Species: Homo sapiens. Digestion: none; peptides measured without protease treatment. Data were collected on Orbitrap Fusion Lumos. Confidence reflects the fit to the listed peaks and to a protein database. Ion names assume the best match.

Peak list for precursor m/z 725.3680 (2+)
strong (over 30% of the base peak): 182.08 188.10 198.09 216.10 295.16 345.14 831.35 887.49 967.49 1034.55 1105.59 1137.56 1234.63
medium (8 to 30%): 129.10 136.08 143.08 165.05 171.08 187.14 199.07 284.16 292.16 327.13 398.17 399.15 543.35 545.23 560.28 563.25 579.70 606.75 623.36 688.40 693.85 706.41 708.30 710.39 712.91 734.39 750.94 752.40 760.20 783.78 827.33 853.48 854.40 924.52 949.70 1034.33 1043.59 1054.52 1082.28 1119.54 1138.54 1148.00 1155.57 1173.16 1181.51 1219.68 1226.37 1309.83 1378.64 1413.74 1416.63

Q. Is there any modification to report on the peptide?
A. No reportable modification.

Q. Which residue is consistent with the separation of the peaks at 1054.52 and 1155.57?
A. A gap of 101.05 fits threonine (T), residue mass 101.05.

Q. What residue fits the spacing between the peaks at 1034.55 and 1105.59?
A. For a gap of 71.04, the match is alanine (A), with residue mass 71.04.

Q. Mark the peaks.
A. 182.08 is y1; 295.16 is y2; 887.49 is y7; 1034.55 is y8; 1105.59 is y9; 1234.63 is y10; 216.10 is b2; 345.14 is b3; 563.25 is b5; 854.40 is b7; 967.49 is b8; 1054.52 is b9; 1155.57 is b10; 706.41 is y6-H2O; 198.09 is b2-H2O; 199.07 is b2-NH3; 327.13 is b3-H2O; 398.17 is b4-H2O; 399.15 is b4-NH3; 545.23 is b5-H2O; 708.30 is b6-H2O; 1137.56 is b10-H2O; 1138.54 is b10-NH3; 188.10 is a2; 292.16 is int YK; 136.08 is Imm-Y

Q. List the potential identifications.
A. NTEAFYKISTLY
Conf.: 0.99

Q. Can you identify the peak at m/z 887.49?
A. The signal at m/z 887.49 corresponds to y7, namely the last 7 residues (YKISTLY), charge 1+.

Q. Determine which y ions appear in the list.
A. y1, y2, y7, y8, y9 and y10.

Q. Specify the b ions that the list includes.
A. b2, b3, b5, b7, b8, b9 and b10.